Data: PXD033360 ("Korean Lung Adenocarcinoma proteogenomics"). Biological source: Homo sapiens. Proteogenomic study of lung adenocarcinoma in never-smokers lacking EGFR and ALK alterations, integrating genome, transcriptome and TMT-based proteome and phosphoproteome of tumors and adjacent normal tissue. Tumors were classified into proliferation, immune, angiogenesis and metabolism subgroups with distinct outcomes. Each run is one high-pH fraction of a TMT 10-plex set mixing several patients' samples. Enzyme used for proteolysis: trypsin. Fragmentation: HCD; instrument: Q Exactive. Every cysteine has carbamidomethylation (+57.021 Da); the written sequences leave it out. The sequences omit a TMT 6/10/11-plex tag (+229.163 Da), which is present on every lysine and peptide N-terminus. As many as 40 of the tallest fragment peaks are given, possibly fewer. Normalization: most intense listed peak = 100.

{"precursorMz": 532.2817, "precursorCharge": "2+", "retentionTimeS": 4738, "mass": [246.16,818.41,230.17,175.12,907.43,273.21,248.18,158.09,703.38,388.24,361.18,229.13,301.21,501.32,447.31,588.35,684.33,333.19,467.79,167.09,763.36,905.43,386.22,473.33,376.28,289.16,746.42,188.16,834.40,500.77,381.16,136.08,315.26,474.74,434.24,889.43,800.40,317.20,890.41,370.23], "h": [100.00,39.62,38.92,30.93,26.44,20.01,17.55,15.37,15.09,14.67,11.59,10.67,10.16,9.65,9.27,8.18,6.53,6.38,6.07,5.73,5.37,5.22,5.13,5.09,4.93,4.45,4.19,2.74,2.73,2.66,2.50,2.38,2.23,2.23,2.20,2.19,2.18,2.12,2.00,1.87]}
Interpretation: ASLSDDAR - 0.99
PTMs: only the fixed ones; Formula: C40[13C]4H75N12[15N]O17; Theoretical neutral mass: 1062.5508 Da; Mass error: -1.9 ppm; Backbone bonds with an ion: 7 of 7; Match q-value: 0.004; Species: Homo sapiens; Termini: one end was not made by the enzyme; Order not fixed by the main ion series: none
Identified fragments:
- y1, 175.12
- y2, 246.16
- y3, 361.18
- y7, 763.36
- b1, 301.21
- b2, 388.24
- b3, 501.32
- b4, 588.35
- b5, 703.38
- b6, 818.41
- y1-17, 158.09
- y2-17, 229.13
- b2-18, 370.23
- b6-18, 800.40
- a1, 273.21
- a3, 473.33
- whole tag, 230.17